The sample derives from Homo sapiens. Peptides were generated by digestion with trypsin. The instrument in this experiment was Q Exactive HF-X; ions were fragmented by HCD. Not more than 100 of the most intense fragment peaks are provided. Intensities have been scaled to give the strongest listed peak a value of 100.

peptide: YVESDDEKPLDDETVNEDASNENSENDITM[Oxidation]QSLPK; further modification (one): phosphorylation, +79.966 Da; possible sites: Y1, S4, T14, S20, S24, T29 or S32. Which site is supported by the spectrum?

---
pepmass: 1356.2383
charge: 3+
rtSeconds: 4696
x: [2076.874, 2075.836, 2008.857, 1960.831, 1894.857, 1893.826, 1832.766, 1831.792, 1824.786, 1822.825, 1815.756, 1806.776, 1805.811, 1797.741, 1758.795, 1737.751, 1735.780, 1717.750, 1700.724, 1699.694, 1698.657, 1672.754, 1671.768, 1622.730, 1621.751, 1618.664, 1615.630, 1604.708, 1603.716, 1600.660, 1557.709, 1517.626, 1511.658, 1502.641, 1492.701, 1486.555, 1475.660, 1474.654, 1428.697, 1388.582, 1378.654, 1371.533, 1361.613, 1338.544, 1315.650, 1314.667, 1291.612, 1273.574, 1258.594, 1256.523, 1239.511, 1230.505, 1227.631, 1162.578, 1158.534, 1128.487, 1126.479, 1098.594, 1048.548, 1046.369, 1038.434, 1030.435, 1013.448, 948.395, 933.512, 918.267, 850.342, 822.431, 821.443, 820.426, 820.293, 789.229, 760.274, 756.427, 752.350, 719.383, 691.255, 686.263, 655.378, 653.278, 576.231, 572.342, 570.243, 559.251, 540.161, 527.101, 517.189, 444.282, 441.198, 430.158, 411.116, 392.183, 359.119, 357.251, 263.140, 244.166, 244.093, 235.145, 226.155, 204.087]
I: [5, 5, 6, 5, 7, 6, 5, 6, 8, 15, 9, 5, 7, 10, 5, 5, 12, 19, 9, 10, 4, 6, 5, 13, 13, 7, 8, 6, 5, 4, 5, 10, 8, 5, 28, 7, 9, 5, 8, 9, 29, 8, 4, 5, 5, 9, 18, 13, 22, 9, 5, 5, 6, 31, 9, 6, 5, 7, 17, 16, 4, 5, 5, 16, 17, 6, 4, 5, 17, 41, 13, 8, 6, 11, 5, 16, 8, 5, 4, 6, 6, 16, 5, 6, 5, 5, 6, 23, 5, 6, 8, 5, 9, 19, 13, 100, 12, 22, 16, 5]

Fits S4, not Y1: b2 at 263.140 and b3 at 392.183. Agreement with b6 at 789.229, b8 at 1046.369 and b10 at 1256.523 is found for S4 but not for T14. b8 at 1046.369, b15 at 1815.756 and y16 at 1822.825: consistent with S4, not with S20. The modification is assigned to S4: YVES[Phospho]DDEKPLDDETVNEDASNENSENDITM[Oxidation]QSLPK.

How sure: 99%
Matched peaks: 226.155 y2-H2O | 235.145 a2 | 244.093 NE internal | 244.166 y2 | 263.140 b2 | 357.251 y3 | 359.119 NED internal | 392.183 b3 | 430.158 NEDA internal | 441.198 PLDD internal | 444.282 y4 | 527.101 ES[Phospho]DD internal | 570.243 PLDDE internal | 572.342 y5 | 576.231 b5-H3PO4 | 655.378 y6-CH4SO | 686.263 b11^2 | 691.255 b6-H3PO4 | 719.383 y6 | 756.427 y7-CH4SO | 789.229 b6 | 820.293 b7-H3PO4 | 820.426 y7 | 918.267 b7 | 933.512 y8 | 948.395 b8-H3PO4 | 1038.434 b18-H3PO4^2 | 1046.369 b8 | 1048.548 y9 | 1126.479 y20^2 | 1158.534 b10-H3PO4 | 1162.578 y10 | 1227.631 y11-CH4SO | 1256.523 b10 | 1273.574 b11-H3PO4 | 1291.612 y11 | 1361.613 y12-NH3 | 1371.533 b11 | 1378.654 y12 | 1388.582 b12-H3PO4 | 1428.697 y13-CH4SO | 1475.660 y13-NH3 | 1486.555 b12 | 1492.701 y13 | 1502.641 y27-NH3^2 | 1517.626 b13-H3PO4 | 1603.716 y14-H2O | 1604.708 y14-NH3 | 1615.630 b13 | 1618.664 b14-H3PO4 | 1621.751 y14 | 1698.657 b14-H2O | 1717.750 b15-H3PO4 | 1735.780 y15 | 1797.741 b15-H2O | 1805.811 y16-NH3 | 1815.756 b15 | 1822.825 y16 | 1831.792 b16-H3PO4 | 1893.826 y17 | 1960.831 b17-H3PO4 | 2008.857 y18 | 2075.836 b18-H3PO4